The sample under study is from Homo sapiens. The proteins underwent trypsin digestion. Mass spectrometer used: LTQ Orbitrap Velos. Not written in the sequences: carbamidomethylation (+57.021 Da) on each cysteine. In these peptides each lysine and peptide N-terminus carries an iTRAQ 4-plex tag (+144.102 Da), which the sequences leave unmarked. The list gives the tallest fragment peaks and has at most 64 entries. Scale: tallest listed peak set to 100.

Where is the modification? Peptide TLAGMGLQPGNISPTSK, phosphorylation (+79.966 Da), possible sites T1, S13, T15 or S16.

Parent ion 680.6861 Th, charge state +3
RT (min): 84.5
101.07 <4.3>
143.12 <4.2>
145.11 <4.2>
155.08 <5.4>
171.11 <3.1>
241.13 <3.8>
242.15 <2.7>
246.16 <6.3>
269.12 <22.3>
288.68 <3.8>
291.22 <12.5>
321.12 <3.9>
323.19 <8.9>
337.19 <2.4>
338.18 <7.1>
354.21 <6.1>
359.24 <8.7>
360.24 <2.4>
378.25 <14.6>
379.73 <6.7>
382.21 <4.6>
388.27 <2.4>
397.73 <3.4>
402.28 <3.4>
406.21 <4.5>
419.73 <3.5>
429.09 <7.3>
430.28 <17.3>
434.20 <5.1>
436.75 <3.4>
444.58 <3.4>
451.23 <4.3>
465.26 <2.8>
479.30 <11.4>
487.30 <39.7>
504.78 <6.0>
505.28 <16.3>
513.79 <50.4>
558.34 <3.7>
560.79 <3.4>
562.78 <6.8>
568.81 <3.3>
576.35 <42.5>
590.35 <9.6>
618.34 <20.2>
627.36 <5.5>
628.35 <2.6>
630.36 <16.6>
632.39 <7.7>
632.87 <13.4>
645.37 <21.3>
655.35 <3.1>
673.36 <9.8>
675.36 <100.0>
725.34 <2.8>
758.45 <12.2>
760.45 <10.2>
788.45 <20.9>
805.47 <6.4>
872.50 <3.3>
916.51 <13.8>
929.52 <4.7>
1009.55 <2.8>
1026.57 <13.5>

Modified at S13: TLAGMGLQPGNIS[Phospho]PTSK. With the modification on S13 there is a fit to y4^2 at 288.68, y3 at 479.30 and y4 at 576.35; with it on T15 there is not. There is a fit between y2 at 378.25, y3 at 479.30 and y4 at 576.35 and S13, and none between y2 at 378.25, y3 at 479.30 and y4 at 576.35 and S16. On the basis of b4 at 487.30, b6 at 675.36 and b7 at 788.45, the site that fits is S13, not T1.

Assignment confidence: almost certain
Assigned peaks: 675.36 = b6, 513.79 = y9-H3PO4^2, 576.35 = y4, 487.30 = b4, 269.12 = internal PGN, 645.37 = y5-H3PO4, 788.45 = b7, 618.34 = b5, 430.28 = b3, 378.25 = y2, 916.51 = b8, 1026.57 = y9-H3PO4, 291.22 = y1, 758.45 = y6-H3PO4, 479.30 = y3, 760.45 = a7, 590.35 = a5, 323.19 = y5-H3PO4^2, 359.24 = b2, 562.78 = y9^2, 379.73 = y6-H3PO4^2, 246.16 = b1, 155.08 = internal PG, 929.52 = y8-H3PO4, 382.21 = internal PGNI, 101.07 = imm(Q), 145.11 = intact tag, 143.12 = internal GL-CO, 288.68 = y4^2, 558.34 = y4-H2O, 436.75 = y7-H3PO4^2, 402.28 = a3, 872.50 = y7-H3PO4, 171.11 = internal GL, 725.34 = y5-H2O, 465.26 = y8-H3PO4^2, 242.15 = internal LQ, 360.24 = y2-H2O